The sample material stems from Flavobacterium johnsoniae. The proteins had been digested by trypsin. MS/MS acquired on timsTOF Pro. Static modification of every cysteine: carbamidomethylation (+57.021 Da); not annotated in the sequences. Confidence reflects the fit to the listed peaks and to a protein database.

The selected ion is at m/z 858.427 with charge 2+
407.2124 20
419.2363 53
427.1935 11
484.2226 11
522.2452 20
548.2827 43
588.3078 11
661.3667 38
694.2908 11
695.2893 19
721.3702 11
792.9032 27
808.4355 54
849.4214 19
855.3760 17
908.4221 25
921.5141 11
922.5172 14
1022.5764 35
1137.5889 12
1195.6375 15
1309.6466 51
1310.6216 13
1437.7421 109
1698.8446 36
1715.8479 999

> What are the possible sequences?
{"MFKDGDTIFIEPFR": "confident, 99%"}

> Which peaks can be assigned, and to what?
b3 at 407.2124; y3 at 419.2363; b4 at 522.2452; y4 at 548.2827; y5 at 661.3667; b6 at 694.2908; y13(2+) at 792.9032; y6 at 808.4355; parent-H2O(2+) at 849.4214; b8 at 908.4221; y7 at 921.5141; y8 at 1022.5764; y9 at 1137.5889; y11 at 1309.6466; y12 at 1437.7421; parent at 1715.8479

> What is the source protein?
Succinate dehydrogenase / fumarate reductase iron-sulfur subunit (SAMN05444388_109144, A0A1M6NXJ4), residues 90 to 103; number of other genes with the same peptide: 1.

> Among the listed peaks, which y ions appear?
y3, y4, y5, y6, y7, y8, y9, y11, y12 and y13.